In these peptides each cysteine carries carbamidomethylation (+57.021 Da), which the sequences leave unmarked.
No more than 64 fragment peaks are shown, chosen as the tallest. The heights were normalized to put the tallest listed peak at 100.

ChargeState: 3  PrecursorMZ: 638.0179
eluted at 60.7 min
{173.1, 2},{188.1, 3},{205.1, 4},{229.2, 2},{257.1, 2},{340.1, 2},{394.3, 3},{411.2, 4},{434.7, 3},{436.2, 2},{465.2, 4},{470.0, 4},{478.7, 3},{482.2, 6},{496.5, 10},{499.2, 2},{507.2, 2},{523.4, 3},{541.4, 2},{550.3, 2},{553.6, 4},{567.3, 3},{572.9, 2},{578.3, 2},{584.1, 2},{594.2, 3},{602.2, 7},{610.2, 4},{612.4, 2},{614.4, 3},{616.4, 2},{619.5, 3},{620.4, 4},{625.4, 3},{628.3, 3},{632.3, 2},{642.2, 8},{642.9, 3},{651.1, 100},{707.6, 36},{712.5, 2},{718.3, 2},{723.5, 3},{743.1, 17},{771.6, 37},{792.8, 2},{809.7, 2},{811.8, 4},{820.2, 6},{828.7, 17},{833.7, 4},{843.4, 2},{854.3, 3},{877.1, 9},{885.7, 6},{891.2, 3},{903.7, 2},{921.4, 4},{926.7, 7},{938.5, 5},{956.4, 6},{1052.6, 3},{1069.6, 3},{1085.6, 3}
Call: AANNGALPPDLSYIIRAR
Reliability: 99%
Other possibilities: none found
Modifications: none; Precursor mass error: -0.4 ppm; Backbone bonds with an ion: 8 of 17; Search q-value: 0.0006; Order not fixed by the main ion series: P8-D10, L11-Y13, I14-R18
Matched peaks: 628.3 -> y5; 496.5 -> y8²⁺; 651.1 -> y11²⁺; 707.6 -> y12²⁺; 743.1 -> y13²⁺; 771.6 -> y14²⁺; 828.7 -> y15²⁺; 885.7 -> y16²⁺; 257.1 -> b3; 499.2 -> b6; 612.4 -> b7; 921.4 -> b10

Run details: organism=Pogona vitticeps. Digestion: trypsin. Note that the instrument was Orbitrap Fusion Lumos. Expect fragment mass errors of up to 0.5 m/z.